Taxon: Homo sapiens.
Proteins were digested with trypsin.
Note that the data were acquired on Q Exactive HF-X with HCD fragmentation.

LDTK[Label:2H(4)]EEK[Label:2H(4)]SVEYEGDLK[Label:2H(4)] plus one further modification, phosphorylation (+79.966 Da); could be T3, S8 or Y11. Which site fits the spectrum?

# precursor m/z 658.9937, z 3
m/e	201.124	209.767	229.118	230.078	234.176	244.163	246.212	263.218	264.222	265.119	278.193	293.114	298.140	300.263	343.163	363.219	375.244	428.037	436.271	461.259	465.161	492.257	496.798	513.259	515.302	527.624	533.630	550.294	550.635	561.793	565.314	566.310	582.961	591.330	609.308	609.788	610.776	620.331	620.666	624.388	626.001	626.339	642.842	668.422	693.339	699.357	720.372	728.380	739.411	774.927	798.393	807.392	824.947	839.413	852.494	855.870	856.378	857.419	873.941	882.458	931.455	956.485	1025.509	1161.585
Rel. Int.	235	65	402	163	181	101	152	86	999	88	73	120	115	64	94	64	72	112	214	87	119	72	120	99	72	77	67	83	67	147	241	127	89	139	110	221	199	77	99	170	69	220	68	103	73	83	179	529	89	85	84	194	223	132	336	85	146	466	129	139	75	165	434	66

Agreement with y6 at 728.380, y7 at 857.419 and y8 at 956.485 is found for S8 but not for Y11. Ion evidence (b5 at 591.330, b6 at 720.372 and b7 at 852.494) fits S8, not T3. Answer: S8 (LDTK[Label:2H(4)]EEK[Label:2H(4)]S[Phospho]VEYEGDLK[Label:2H(4)]).

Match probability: 99%
Annotated peaks: 264.222 -> y2; 728.380 -> y6; 857.419 -> y7; 1025.509 -> y9-H3PO4; 229.118 -> b2; 852.494 -> b7; 565.314 -> y5; 201.124 -> a2; 824.947 -> y14-H3PO4 2+; 626.339 -> p-H3PO4 3+; 436.271 -> y4; 807.392 -> b14-H3PO4 2+; 234.176 -> internal-TK[Label:2H(4)]; 720.372 -> b6; 956.485 -> y8; 246.212 -> y2-H2O; 856.378 -> b14 2+; 882.458 -> y15-H3PO4 2+; 591.330 -> b5; 839.413 -> y7-H2O; 873.941 -> y14 2+; 293.114 -> internal-EY; 465.161 -> internal-YEGD; 513.259 -> y9-H3PO4 2+; 582.961 -> y14 3+; 265.119 -> internal-EY-CO; 461.259 -> b8-H3PO4 2+; 931.455 -> y15 2+; 492.257 -> internal-TK[Label:2H(4)]EE; 363.219 -> internal-TK[Label:2H(4)]E